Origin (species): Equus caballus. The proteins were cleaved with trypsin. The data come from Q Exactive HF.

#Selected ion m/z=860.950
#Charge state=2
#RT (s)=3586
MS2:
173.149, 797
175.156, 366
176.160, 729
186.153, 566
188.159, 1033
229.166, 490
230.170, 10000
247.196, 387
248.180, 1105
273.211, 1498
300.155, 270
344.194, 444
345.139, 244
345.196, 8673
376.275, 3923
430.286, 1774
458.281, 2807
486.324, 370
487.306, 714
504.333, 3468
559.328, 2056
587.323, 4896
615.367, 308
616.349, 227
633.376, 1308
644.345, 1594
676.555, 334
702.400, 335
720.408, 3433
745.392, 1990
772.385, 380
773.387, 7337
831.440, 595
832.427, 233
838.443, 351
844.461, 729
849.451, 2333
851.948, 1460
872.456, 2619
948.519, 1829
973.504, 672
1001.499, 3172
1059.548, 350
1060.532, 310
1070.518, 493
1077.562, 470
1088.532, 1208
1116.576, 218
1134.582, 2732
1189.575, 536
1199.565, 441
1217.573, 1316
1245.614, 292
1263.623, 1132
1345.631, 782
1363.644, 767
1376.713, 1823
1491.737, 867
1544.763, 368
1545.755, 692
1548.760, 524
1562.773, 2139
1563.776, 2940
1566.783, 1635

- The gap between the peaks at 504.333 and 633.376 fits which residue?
  A difference of 129.043 is observed; it matches glutamate (E), residue mass 129.043.

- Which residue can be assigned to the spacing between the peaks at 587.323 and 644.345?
  They sit 57.022 apart, and that matches glycine (G) (residue mass 57.021).

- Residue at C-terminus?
  Lysine, symbol K.

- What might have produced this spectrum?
  [TMT6plex]-DLEGEVESEQK[TMT6plex], 0.99

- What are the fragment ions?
  230.170 tag ion, 300.155 internal LEG, 345.139 internal SEQ, 345.196 b1, 376.275 y1, 430.286 a2, 458.281 b2, 486.324 y2-18, 487.306 y2-17, 504.333 y2, 559.328 a3, 587.323 b3, 615.367 y3-18, 616.349 y3-17, 633.376 y3, 644.345 b4, 702.400 y4-18, 720.408 y4, 745.392 a5, 773.387 b5, 831.440 y5-18, 832.427 y5-17, 844.461 a6, 849.451 y5, 851.948 precursor-18^2, 872.456 b6, 948.519 y6, 973.504 a7, 1001.499 b7, 1059.548 y7-18, 1060.532 y7-17, 1070.518 b8-18, 1077.562 y7, 1088.532 b8, 1116.576 y8-18, 1134.582 y8, 1189.575 a9, 1199.565 b9-18, 1217.573 b9, 1245.614 y9-18, 1263.623 y9, 1345.631 b10, 1376.713 y10